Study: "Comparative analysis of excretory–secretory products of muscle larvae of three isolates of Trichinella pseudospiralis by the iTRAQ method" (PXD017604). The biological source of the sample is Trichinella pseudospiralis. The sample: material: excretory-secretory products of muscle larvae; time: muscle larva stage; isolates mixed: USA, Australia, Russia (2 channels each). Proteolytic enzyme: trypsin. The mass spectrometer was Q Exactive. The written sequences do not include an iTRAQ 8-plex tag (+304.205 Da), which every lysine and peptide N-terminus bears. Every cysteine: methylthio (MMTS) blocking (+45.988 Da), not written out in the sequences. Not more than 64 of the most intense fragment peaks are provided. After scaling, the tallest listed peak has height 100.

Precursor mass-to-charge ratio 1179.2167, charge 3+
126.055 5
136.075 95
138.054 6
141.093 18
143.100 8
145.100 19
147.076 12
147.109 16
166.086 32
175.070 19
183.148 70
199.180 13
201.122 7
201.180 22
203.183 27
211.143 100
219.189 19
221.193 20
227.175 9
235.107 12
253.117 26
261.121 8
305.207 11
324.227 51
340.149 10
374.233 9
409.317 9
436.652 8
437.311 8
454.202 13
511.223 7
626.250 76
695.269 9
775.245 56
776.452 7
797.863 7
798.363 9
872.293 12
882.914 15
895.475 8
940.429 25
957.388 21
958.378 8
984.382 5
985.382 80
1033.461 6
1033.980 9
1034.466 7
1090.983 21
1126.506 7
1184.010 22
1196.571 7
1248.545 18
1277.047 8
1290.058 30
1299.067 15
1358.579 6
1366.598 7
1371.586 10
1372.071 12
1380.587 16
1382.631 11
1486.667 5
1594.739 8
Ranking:
- CGDCPIPSYKDWDADETYPLLISSF (99%)
Modified residues: only the fixed ones | Elemental formula: C144[13C]14H235N33[15N]2O48S4 | Theoretical neutral mass: 3534.6317 Da | Bonds covered: 18 of 24 | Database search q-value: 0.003 | Neutral mass: 3534.628 Da | Cleavage: one end was not made by the enzyme
Explained peaks: imm. Y at 136.075 | internal SS-CO at 147.076 | y1 at 166.086 | internal SS at 175.070 | internal PI-CO at 183.148 | internal LL-CO at 199.180 | internal IS at 201.122 | internal PI at 211.143 | internal LL at 227.175 | y2-H2O at 235.107 | y2 at 253.117 | internal YP at 261.121 | internal PLL at 324.227 | y3 at 340.149 | internal PLLI at 437.311 | b1 at 454.202 | b2 at 511.223 | b3 at 626.250 | b4 at 775.245 | y7 at 776.452 | b5 at 872.293 | b10²⁺ at 882.914 | internal PSYKD at 895.475 | b11²⁺ at 940.429 | a6 at 957.388 | b6 at 985.382 | b12²⁺ at 1033.461 | b13²⁺ at 1090.983 | b14²⁺ at 1126.506 | b15²⁺ at 1184.010 | b16²⁺ at 1248.545 | b17-H2O²⁺ at 1290.058 | b17²⁺ at 1299.067 | b18-H2O²⁺ at 1371.586 | b18-NH3²⁺ at 1372.071 | b18²⁺ at 1380.587